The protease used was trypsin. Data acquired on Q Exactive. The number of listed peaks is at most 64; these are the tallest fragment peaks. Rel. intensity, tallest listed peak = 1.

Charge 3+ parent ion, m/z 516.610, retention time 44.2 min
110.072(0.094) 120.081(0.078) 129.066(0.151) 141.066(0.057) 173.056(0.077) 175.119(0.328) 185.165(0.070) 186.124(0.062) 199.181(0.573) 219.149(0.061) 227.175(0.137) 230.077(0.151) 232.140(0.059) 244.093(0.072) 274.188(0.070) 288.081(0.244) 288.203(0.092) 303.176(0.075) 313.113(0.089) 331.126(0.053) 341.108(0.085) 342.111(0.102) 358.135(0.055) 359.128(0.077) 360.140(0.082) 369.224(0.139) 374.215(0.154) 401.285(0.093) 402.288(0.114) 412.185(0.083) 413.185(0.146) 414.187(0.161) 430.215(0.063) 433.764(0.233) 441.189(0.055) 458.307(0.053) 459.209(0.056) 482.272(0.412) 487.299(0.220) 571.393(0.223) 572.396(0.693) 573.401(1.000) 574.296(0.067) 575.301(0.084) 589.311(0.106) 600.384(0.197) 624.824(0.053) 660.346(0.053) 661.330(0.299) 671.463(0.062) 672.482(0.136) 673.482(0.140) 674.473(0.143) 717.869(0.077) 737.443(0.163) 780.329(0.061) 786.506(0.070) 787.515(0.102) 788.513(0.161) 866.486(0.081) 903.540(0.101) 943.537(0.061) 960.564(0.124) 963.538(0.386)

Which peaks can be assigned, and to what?
y_1 +R = 175.119 | y_2 +G = 232.140 | y_3 +A = 303.176 | y_4 +A = 374.215 | y_5 +L = 487.299 | y_6 +L = 600.384 | y_7 +H = 737.443 | y_7 2+ = 369.224 | y_8 +E = 866.486 | y_9 +P = 963.538 | y_9 2+ = 482.272 | y_11 2+ +DA = 575.301 | y_13 2+ +GD = 661.330 | y_14 2+ +L = 717.869 | b_2 +IL = 227.175 | a_2 = 199.181 | internal GDD = 288.081 | immonium H = 110.072

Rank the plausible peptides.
{"ILGDDAPEHLLAAGR": "almost certain"}

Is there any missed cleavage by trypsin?
None were missed.

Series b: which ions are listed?
b2.